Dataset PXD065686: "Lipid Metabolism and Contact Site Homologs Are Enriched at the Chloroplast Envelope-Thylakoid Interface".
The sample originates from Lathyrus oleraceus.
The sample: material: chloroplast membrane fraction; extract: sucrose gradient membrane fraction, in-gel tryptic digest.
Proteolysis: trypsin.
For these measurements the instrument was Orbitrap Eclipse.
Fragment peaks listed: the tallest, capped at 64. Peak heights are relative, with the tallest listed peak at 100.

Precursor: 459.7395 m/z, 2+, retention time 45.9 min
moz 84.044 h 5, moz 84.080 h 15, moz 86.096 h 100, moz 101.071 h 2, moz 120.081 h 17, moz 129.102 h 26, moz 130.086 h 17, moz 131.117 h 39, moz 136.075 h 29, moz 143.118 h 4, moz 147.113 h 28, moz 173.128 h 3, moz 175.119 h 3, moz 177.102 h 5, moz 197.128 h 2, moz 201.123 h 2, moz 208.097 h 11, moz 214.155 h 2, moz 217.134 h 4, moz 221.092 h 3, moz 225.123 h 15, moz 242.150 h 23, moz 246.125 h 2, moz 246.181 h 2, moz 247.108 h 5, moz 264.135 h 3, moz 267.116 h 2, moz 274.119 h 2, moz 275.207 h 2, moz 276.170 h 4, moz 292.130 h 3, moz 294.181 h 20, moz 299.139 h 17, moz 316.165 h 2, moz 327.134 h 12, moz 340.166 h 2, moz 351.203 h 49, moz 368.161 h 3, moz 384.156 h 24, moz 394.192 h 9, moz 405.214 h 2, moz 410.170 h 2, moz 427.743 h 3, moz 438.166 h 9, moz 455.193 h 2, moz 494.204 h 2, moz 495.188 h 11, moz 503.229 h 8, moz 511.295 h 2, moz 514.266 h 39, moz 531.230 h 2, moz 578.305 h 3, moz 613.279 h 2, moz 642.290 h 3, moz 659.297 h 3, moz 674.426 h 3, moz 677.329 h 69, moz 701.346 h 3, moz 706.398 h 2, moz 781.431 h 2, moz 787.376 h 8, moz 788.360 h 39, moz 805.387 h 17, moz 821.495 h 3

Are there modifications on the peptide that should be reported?
No, there is none to report.

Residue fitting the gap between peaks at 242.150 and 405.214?
Spacing 163.064 -> tyrosine (Y), residue mass 163.063.

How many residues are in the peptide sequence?
Peptide length = 7 residues.

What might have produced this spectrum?
LQYYGFK
P(correct): 99%
Also possible: none found

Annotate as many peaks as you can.
86.096 [immonium L/I]; 677.329 [y5]; 351.203 [y3]; 788.360 [y6-NH3]; 514.266 [y4]; 136.075 [immonium Y]; 147.113 [y1]; 129.102 [y1-H2O]; 384.156 [int YYG]; 242.150 [b2]; 294.181 [y2]; 805.387 [y6]; 120.081 [immonium F]; 299.139 [int YY-CO]; 130.086 [y1-NH3]; 225.123 [b2-NH3]; 84.080 [immonium K-NH3]; 327.134 [int YY]; 84.044 [immonium Q-NH3]; 276.170 [y2-H2O]; 264.135 [int QY-CO]; 292.130 [int QY]; 368.161 [int YGF]; 221.092 [int YG]; 455.193 [int QYY]; 101.071 [immonium Q]; 214.155 [a2]; 405.214 [b3]

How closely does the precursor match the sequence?
Referenced to the computed m/z of 459.7396, the error is -0.3 ppm.